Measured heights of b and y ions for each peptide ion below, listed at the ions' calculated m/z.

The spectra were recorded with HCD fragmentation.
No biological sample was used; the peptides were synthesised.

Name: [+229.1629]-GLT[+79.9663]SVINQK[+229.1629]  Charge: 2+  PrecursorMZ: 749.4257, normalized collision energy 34
287.192 10 b(1)
376.276 22 y(1)
400.276 100 b(2)
504.334 9 y(2)
618.377 23 y(3)
767.390 4 b(5)
830.530 5 y(5)
917.562 26 y(6)

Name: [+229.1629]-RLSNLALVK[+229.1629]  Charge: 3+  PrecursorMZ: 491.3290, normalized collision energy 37
193.639 11 b(1) 2+
238.176 3 y(2) 2+
250.181 2 b(2) 2+
293.697 5 b(3) 2+
294.718 2 y(3) 2+
350.719 56 b(4) 2+
376.276 100 y(1)
386.271 4 b(1)
407.261 52 b(5) 2+
442.779 85 b(6) 2+
475.344 81 y(2)
499.321 29 b(7) 2+
548.856 6 b(8) 2+
588.428 36 y(3)
659.465 24 y(4)
700.430 7 b(4)
772.549 2 y(5)
813.514 5 b(5)
884.552 12 b(6)
997.636 6 b(7)
1096.704 2 b(8)

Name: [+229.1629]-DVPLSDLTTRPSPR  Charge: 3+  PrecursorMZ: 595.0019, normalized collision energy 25
175.119 9 y(1)
345.197 9 b(1)
444.266 18 b(2)
456.257 18 y(4)
464.272 100 y(8) 2+

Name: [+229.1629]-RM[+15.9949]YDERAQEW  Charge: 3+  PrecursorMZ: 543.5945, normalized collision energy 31
193.639 18 b(1) 2+
205.097 45 y(1)
267.157 5 b(2) 2+
334.140 5 y(2)
406.202 45 b(4) 2+
470.723 9 b(5) 2+
584.293 14 b(7) 2+
648.322 9 b(8) 2+
689.337 18 y(5)
712.843 32 b(9) 2+
811.397 9 b(4)
818.379 100 y(6)
933.406 9 y(7)
1096.469 18 y(8)

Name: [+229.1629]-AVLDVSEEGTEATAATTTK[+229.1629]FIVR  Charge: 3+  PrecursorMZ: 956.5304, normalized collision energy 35
175.119 45 y(1)
301.207 37 b(1)
400.276 52 b(2)
513.360 24 b(3)
534.340 7 y(4)
597.874 7 y(8) 2+
628.387 100 b(4)
633.393 15 y(9) 2+
668.911 17 y(10) 2+
719.435 10 y(11) 2+
727.455 59 b(5)
754.954 18 y(12) 2+
814.487 42 b(6)
819.475 11 y(13) 2+
869.999 9 y(14) 2+
898.509 25 y(15) 2+
943.530 32 b(7)
963.031 9 y(16) 2+
992.645 12 y(6)
1071.068 15 y(18) 2+
1072.572 37 b(8)
1093.693 16 y(7)
1120.602 22 y(19) 2+
1129.594 23 b(9)
1194.741 36 y(8)
1230.641 16 b(10)
1234.658 12 y(21) 2+
1265.778 36 y(9)
1284.192 10 y(22) 2+
1336.815 34 y(10)
1347.236 17 b(22) 2+
1359.684 16 b(11)
1437.863 30 y(11)
1508.900 16 y(12)

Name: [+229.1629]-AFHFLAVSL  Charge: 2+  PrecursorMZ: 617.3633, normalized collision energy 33
132.102 1 y(1)
219.134 8 y(2)
318.202 1 y(3)
366.705 53 b(4) 2+
423.247 55 b(5) 2+
448.276 3 b(2)
458.766 100 b(6) 2+
508.300 8 b(7) 2+
551.816 5 b(8) 2+
585.335 18 b(3)
732.403 7 b(4)
845.487 6 b(5)
916.524 6 b(6)
1015.593 1 b(7)

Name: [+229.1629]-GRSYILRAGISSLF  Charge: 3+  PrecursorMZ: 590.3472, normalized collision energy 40
166.086 100 y(1)
222.150 26 b(2) 2+
265.666 7 b(3) 2+
279.170 15 y(2)
287.192 4 b(1)
403.740 4 b(5) 2+
443.293 7 b(2)
460.282 9 b(6) 2+
482.285 19 y(9) 2+
530.325 12 b(3)
538.332 10 b(7) 2+
602.362 9 b(9) 2+
658.904 12 b(10) 2+
702.420 40 b(11) 2+
745.936 57 b(12) 2+
802.478 5 b(13) 2+
963.562 4 y(9)

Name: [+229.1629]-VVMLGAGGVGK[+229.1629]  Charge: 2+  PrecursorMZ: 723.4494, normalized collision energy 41
329.239 100 b(1)
376.276 36 y(1)
428.307 82 b(2)
433.297 39 y(2)
532.366 11 y(3)
559.348 65 b(3)
589.387 13 y(4)
646.409 24 y(5)
672.432 18 b(4)
717.446 12 y(6)
729.453 21 b(5)
774.467 35 y(7)
800.490 9 b(6)
857.512 8 b(7)
887.551 16 y(8)
914.533 12 b(8)
1013.602 4 b(9)
1018.592 12 y(9)
1117.660 12 y(10)

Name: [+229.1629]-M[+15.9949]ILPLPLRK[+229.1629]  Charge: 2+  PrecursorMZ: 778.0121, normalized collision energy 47
371.760 8 y(4) 2+
376.276 100 y(1)
377.206 36 b(1)
476.829 9 y(6) 2+
490.290 12 b(2)
532.377 7 y(2)
533.371 5 y(7) 2+
603.374 5 b(3)
645.461 5 y(3)
742.514 23 y(4)
855.598 8 y(5)
952.651 66 y(6)
1065.735 16 y(7)
1178.819 13 y(8)